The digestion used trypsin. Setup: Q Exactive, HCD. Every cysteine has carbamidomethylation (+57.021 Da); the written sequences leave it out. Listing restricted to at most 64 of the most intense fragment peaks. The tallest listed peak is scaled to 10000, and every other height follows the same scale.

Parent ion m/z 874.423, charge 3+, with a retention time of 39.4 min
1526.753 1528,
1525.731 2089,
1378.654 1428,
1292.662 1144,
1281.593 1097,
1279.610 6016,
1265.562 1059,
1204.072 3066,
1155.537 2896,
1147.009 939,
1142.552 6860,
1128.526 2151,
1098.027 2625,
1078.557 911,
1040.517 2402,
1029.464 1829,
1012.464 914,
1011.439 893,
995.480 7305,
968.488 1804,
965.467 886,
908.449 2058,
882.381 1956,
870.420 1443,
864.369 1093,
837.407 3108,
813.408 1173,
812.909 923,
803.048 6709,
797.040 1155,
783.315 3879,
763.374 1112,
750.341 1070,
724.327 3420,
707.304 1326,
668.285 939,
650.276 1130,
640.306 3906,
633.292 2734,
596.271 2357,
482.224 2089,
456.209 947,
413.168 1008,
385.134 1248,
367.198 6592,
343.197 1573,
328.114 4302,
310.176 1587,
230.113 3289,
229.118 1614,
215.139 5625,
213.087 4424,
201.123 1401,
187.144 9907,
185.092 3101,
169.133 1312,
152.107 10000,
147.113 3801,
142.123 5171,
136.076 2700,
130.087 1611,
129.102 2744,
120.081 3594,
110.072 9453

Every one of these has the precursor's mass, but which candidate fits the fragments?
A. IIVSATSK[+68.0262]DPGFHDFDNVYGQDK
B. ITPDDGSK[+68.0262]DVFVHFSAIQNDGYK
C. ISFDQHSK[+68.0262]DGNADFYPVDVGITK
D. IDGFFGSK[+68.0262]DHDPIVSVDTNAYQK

Best fit: B
Matched b and y ion counts: 1 for A, 22 for B, 2 for C and 3 for D.

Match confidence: 0.90
Peak identities: 110.07 (immonium H) | 120.08 (immonium F) | 129.10 (y1-H2O) | 130.09 (y1-NH3) | 136.08 (immonium Y) | 147.11 (y1) | 185.09 (PD-CO internal) | 187.14 (a2) | 213.09 (PD internal) | 215.14 (b2) | 310.18 (y2) | 328.11 (PDD internal) | 367.20 (y3) | 385.13 (PDDG internal) | 456.21 (DGSK[+68.0262] internal) | 482.22 (y4) | 596.27 (y5) | 640.31 (y11^2) | 668.29 (b7-H2O) | 707.30 (y6-NH3) | 724.33 (y6) | 763.37 (y13^2) | 803.05 (y21^3) | 812.91 (y14^2) | 813.41 (y14^2 13C) | 837.41 (y7) | 870.42 (y15^2) | 908.45 (y8) | 968.49 (y16^2) | 995.48 (y9) | 1040.52 (y18^2) | 1098.03 (y19^2) | 1142.55 (y10) | 1147.01 (y20-NH3^2) | 1155.54 (y20^2) | 1204.07 (y21^2) | 1279.61 (y11) | 1525.73 (y13)